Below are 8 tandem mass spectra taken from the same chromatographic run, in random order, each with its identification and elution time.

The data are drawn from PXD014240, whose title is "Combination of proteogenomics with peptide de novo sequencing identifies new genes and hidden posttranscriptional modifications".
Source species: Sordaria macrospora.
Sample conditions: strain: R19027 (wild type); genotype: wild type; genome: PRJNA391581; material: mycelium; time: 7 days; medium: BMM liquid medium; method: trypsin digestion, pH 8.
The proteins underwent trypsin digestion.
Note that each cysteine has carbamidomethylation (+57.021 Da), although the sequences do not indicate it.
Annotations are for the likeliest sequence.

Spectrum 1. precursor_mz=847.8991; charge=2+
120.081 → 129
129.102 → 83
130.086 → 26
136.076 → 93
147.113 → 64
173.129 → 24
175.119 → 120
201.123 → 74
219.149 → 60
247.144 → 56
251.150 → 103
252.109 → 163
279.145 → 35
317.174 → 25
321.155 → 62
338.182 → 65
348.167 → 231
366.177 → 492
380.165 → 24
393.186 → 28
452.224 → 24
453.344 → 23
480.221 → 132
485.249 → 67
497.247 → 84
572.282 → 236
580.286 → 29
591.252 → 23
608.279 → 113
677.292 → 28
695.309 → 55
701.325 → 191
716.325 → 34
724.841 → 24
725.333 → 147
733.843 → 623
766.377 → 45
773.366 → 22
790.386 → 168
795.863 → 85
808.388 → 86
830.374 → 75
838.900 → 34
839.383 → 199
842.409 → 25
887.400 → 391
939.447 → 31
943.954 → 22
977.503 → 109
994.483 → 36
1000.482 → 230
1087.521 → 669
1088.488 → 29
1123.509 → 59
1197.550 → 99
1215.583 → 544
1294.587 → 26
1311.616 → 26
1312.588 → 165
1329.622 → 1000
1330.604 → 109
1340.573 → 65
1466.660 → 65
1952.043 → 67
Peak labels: y1+ at 175.119, y2+ at 338.182, y3+ at 485.249, y4+ at 572.282, y5+ at 701.325, y6+ at 887.400, y7+ at 1000.482, y8+ at 1087.521, y9+ at 1215.583, y10+ at 1329.622, y11++ at 733.843, y12++ at 790.386, b3+ at 366.177, b4+ at 480.221, b5+ at 608.279, b6+ at 695.309, b7+ at 808.388, b8+ at 994.483, b9+ at 1123.509, y2-NH3+ at 321.155, y10-H2O+ at 1311.616, y10-NH3+ at 1312.588, y11-H2O++ at 724.841, y11-NH3++ at 725.333, b3-H2O+ at 348.167, b5-NH3+ at 591.252, a2+ at 201.123, a4+ at 452.224, a5+ at 580.286, precursor-H2O++ at 838.900, precursor-NH3++ at 839.383, LH internal at 251.150, HN internal at 252.109, HNQ internal at 380.165, Imm-F at 120.081, Imm-Y at 136.076
Proposed sequence: DLHNQSLWESFYR (prob. 99%)
Retention time: 61.9 min

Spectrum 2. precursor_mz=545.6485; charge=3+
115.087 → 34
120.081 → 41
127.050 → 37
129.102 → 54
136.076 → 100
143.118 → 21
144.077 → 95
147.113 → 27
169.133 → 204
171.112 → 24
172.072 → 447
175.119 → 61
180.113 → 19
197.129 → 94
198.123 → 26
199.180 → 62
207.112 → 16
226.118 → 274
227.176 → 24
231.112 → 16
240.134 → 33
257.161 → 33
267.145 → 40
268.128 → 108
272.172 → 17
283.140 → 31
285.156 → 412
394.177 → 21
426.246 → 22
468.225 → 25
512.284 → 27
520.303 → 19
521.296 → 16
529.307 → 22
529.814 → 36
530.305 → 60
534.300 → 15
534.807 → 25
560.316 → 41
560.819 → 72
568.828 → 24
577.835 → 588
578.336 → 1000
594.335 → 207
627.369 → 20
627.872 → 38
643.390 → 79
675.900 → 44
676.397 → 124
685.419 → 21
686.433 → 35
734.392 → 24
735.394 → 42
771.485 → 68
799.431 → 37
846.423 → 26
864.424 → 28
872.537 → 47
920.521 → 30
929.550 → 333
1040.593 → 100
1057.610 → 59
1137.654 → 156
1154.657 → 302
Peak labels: y1+ at 175.119, y4+ at 530.305, y5+ at 643.390, y6+ at 771.485, y7+ at 872.537, y8+ at 929.550, y9+ at 1057.610, y9++ at 529.307, y10+ at 1154.657, y10++ at 577.835, y11++ at 627.369, y12++ at 675.900, b2+ at 172.072, b3+ at 285.156, b6+ at 578.336, y9-NH3+ at 1040.593, y9-H2O++ at 520.303, y10-NH3+ at 1137.654, y10-H2O++ at 568.828, b3-H2O+ at 267.145, b3-NH3+ at 268.128, b6-H2O+ at 560.316, a2+ at 144.077, a3+ at 257.161, GI-CO internal at 143.118, PV-CO internal at 169.133, GI internal at 171.112, PV internal at 197.129, PQ-CO internal at 198.123, PQ internal at 226.118, PQG internal at 283.140, PQGTK internal at 512.284
Proposed sequence: NGIPVPQGTKLNQIR (prob. 99%)
Retention time: 38.7 min

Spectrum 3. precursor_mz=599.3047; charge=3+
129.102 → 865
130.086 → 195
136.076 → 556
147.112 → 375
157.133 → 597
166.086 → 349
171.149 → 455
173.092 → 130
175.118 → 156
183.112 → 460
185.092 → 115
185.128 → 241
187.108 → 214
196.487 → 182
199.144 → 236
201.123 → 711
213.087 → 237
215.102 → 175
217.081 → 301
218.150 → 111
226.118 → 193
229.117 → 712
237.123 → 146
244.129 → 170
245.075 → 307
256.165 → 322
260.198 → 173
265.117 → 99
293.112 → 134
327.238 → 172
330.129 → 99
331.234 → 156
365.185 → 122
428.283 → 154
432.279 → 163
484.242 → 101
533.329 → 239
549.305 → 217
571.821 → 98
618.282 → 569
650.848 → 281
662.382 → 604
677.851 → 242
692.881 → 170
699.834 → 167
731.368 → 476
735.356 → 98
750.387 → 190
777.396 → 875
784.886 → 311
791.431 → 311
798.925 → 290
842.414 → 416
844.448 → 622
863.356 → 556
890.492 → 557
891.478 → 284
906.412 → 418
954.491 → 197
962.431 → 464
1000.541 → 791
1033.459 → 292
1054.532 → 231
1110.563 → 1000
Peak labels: y1+ at 147.112, y2+ at 260.198, y3+ at 331.234, y4+ at 432.279, y5+ at 533.329, y7+ at 777.396, y8+ at 890.492, y10+ at 1110.563, b2+ at 229.117, b8+ at 906.412, y1-H2O+ at 129.102, y1-NH3+ at 130.086, a2+ at 201.123, DVD internal at 330.129, Imm-Y at 136.076
Proposed sequence: LDVDDKGYIDETTAIK (prob. 99%)
Retention time: 45.3 min

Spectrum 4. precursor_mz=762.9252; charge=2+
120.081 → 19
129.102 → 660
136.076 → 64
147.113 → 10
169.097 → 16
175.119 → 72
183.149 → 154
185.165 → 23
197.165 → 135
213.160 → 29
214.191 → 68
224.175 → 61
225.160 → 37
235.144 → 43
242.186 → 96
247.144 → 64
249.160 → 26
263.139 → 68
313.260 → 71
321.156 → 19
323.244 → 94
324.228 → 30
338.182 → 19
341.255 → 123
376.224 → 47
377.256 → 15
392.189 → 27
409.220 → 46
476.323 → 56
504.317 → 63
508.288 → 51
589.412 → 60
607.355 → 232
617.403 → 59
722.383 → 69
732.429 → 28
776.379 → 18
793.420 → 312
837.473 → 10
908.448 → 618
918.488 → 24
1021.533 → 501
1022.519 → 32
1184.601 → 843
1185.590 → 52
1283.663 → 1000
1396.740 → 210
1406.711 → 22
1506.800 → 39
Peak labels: y1+ at 175.119, y2+ at 338.182, y3+ at 409.220, y4+ at 508.288, y5+ at 607.355, y6+ at 722.383, y7+ at 793.420, y8+ at 908.448, y9+ at 1021.533, y10+ at 1184.601, y11+ at 1283.663, y12+ at 1396.740, b2+ at 242.186, b3+ at 341.255, b4+ at 504.317, b5+ at 617.403, b6+ at 732.429, b8+ at 918.488, y2-NH3+ at 321.156, y3-NH3+ at 392.189, b2-H2O+ at 224.175, b2-NH3+ at 225.160, b3-H2O+ at 323.244, b3-NH3+ at 324.228, a2+ at 214.191, a3+ at 313.260, a4+ at 476.323, a5+ at 589.412, IV-CO internal at 185.165, IV internal at 213.160, VY-CO internal at 235.144, VY internal at 263.139, IVY internal at 376.224, Imm-Y at 136.076
Proposed sequence: KIVYIDADVVAYR (prob. 99%)
Retention time: 49.7 min

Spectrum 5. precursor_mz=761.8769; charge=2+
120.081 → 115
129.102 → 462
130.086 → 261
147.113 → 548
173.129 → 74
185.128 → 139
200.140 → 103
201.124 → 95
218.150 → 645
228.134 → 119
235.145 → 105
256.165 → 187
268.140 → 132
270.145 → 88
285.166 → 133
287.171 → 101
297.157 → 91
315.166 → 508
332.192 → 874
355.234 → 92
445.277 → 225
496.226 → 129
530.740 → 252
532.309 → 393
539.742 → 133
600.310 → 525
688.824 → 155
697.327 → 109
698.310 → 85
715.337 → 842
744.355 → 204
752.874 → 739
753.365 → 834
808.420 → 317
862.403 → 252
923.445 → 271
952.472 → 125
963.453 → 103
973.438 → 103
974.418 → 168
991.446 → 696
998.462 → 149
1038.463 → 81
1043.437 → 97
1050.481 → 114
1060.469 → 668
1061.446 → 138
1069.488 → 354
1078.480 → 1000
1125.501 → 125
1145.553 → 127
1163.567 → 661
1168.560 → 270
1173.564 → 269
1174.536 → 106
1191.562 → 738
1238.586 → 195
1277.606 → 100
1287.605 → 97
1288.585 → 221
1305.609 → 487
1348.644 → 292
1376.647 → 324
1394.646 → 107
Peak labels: y1+ at 147.113, y2+ at 218.150, y3+ at 332.192, y4+ at 445.277, y5+ at 532.309, y7+ at 808.420, y8+ at 923.445, y9+ at 1038.463, y10+ at 1125.501, y11+ at 1238.586, b2+ at 285.166, b5+ at 600.310, b6+ at 715.337, b7+ at 862.403, b8+ at 991.446, b8++ at 496.226, b9+ at 1078.480, b9++ at 539.742, b10+ at 1191.562, b11+ at 1305.609, b12+ at 1376.647, b12++ at 688.824, y1-H2O+ at 129.102, y1-NH3+ at 130.086, y2-H2O+ at 200.140, y2-NH3+ at 201.124, y3-NH3+ at 315.166, b2-NH3+ at 268.140, b6-H2O+ at 697.327, b6-NH3+ at 698.310, b8-H2O+ at 973.438, b8-NH3+ at 974.418, b9-H2O+ at 1060.469, b9-NH3+ at 1061.446, b9-H2O++ at 530.740, b10-NH3+ at 1174.536, b11-H2O+ at 1287.605, b11-NH3+ at 1288.585, a8+ at 963.453, a9+ at 1050.481, a10+ at 1163.567, a11+ at 1277.606, a12+ at 1348.644, precursor-H2O++ at 752.874, precursor-NH3++ at 753.365, IN internal at 228.134, Imm-F at 120.081
Proposed sequence: QRLSDDFESINAK (prob. 99%)
Retention time: 30.4 min

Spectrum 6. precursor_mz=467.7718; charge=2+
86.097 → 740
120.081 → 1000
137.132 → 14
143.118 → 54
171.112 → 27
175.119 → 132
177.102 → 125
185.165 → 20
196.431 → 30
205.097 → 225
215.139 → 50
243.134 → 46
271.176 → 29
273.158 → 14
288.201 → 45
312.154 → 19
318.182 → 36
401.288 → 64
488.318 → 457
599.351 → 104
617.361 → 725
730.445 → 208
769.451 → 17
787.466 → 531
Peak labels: y1+ at 175.119, y2+ at 288.201, y3+ at 401.288, y4+ at 488.318, y5+ at 617.361, y6+ at 730.445, y7+ at 787.466, b2+ at 205.097, b3+ at 318.182, y2-NH3+ at 271.176, y5-H2O+ at 599.351, y7-H2O+ at 769.451, a2+ at 177.102, GI-CO internal at 143.118, GI internal at 171.112, IE-CO internal at 215.139, IE internal at 243.134, Imm-L/I at 86.097, Imm-F at 120.081
Proposed sequence: FGIESLIR (prob. 99%)
Retention time: 62.2 min

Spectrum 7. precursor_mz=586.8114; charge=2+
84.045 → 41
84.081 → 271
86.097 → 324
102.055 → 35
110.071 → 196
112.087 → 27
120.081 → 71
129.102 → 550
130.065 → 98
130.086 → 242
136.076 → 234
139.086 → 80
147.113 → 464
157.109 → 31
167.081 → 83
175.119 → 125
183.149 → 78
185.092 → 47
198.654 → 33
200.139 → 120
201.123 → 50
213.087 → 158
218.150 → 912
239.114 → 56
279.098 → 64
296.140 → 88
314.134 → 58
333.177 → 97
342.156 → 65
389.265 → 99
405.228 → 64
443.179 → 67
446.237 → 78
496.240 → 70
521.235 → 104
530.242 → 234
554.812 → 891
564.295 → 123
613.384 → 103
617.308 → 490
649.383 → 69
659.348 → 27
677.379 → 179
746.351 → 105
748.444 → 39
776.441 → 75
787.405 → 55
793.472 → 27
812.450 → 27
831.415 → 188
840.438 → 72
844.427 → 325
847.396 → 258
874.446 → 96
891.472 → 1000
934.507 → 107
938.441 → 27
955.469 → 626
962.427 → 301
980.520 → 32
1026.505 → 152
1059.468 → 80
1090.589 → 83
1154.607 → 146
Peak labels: y1+ at 147.113, y2+ at 218.150, y3+ at 333.177, y4+ at 496.240, b4+ at 564.295, b5+ at 677.379, b6+ at 840.438, b7+ at 955.469, b8+ at 1026.505, y1-H2O+ at 129.102, y1-NH3+ at 130.086, y2-H2O+ at 200.139, y2-NH3+ at 201.123, b5-CH4SO+ at 613.384, b6-CH4SO+ at 776.441, b7-CH4SO+ at 891.472, b7-NH3+ at 938.441, a3+ at 389.265, a5+ at 649.383, a6+ at 812.450, precursor-CH4SO++ at 554.812, Imm-K-NH3 at 84.081, Imm-L/I at 86.097, Imm-R-NH3 at 112.087, Imm-F at 120.081, Imm-Y at 136.076
Proposed sequence: RIFM(ox)LYDAK (prob. 99%)
Likely also present: LPDTEPDMVR (2+, m/z 586.79): y1+ at 175.119, y3+ at 405.228, y5+ at 617.308, y6+ at 746.351, y7+ at 847.396, y8+ at 962.427
Retention time: 33.1 min

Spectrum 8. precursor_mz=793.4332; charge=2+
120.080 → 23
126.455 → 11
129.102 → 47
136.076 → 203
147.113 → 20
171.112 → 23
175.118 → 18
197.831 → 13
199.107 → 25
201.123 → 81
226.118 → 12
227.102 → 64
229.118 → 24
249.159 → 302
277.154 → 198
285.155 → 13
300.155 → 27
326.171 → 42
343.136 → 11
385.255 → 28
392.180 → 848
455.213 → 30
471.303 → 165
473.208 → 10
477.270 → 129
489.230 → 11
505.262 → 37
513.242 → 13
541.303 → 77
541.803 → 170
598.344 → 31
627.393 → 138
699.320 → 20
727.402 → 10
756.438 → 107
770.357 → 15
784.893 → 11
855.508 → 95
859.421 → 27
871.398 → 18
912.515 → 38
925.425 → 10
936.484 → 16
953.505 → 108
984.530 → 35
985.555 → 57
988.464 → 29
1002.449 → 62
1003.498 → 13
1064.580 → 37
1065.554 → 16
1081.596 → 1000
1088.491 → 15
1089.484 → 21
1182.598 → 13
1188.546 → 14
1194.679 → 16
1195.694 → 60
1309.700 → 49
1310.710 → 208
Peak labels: y1+ at 147.113, y4+ at 471.303, y6+ at 627.393, y7+ at 756.438, y8+ at 855.508, y9+ at 984.530, y10+ at 1081.596, y10++ at 541.303, y11+ at 1194.679, y12+ at 1309.700, b2+ at 277.154, b3+ at 392.180, b4+ at 505.262, y1-H2O+ at 129.102, y10-NH3+ at 1064.580, a2+ at 249.159, a4+ at 477.270, PE-CO internal at 199.107, ID-CO internal at 201.123, PE internal at 227.102, ID internal at 229.118, DIP internal at 326.171, DIPE internal at 455.213, Imm-Y at 136.076
Proposed sequence: YIDIPEVEGVPARK (prob. 99%)
Retention time: 47.7 min